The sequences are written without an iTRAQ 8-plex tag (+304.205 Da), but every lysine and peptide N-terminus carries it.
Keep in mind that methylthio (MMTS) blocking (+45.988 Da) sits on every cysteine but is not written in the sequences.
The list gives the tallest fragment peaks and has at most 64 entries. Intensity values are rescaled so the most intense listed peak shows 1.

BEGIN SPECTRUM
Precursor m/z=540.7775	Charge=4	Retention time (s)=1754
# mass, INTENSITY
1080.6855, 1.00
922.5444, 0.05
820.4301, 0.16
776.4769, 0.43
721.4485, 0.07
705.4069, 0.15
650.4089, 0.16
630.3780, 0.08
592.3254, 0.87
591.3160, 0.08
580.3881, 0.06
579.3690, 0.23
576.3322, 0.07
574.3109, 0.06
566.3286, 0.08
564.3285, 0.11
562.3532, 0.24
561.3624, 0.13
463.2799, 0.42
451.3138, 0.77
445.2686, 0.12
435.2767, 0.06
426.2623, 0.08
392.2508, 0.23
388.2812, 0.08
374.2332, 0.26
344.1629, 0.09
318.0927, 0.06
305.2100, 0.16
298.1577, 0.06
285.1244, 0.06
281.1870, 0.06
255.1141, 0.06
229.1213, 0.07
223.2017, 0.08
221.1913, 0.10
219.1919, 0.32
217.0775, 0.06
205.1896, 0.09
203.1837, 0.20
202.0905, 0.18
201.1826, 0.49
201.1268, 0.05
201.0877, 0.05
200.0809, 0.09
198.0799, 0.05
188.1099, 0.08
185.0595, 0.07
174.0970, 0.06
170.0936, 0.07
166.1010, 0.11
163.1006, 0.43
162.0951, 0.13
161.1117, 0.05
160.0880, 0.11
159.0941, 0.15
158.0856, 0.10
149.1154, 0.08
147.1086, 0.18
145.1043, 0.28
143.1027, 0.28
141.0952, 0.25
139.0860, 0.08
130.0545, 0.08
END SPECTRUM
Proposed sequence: SAEIDSDDTGGSAAQK [almost certain]
Modified residues: only the fixed ones
Molecular formula: C74[13C]14H146N24[15N]2O36
Bond coverage: 10 of 15
Stretches of unproven order: S6-T9, G10-S12
Peak labels: b3 = 592.3254, y1 = 451.3138, b2 = 463.2799, y2-NH3 = 562.3532, b1 = 392.2508, y2 = 579.3690, y3 = 650.4089, intact tag = 305.2100, b5 = 820.4301, b4 = 705.4069, y2-H2O = 561.3624, b2-H2O = 445.2686, a3 = 564.3285, y4 = 721.4485, internal DSD = 318.0927, b3-H2O = 574.3109, y7 = 922.5444

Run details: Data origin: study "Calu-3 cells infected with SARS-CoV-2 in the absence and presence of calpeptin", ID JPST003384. Source organism: Homo sapiens. The sample: strain: Calu-3; material: cells. Enzyme used for proteolysis: trypsin. Which instrument? TripleTOF 5600.